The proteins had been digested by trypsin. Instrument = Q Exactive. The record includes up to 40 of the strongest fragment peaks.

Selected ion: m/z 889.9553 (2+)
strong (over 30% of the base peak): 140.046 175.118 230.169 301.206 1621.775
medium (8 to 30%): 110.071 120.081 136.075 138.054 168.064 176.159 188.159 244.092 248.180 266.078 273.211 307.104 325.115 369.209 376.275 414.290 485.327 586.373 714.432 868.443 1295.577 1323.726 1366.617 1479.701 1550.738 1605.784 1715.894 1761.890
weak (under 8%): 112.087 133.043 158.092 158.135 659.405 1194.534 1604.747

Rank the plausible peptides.
[+229.1629]-ALATQWTNC[+57.0215]LTDR (confidence 99%)

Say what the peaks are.
- 175.12: y(1)
- 301.21: b(1)
- 414.29: b(2)
- 485.33: b(3)
- 586.37: b(4)
- 714.43: b(5)
- 158.09: y(1)-NH3
- 273.21: a(1)
- 112.09: immonium R-NH3
- 133.04: immonium C(cam)
- 230.17: whole tag

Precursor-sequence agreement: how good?
Computed m/z 889.9565, giving -1.3 ppm error.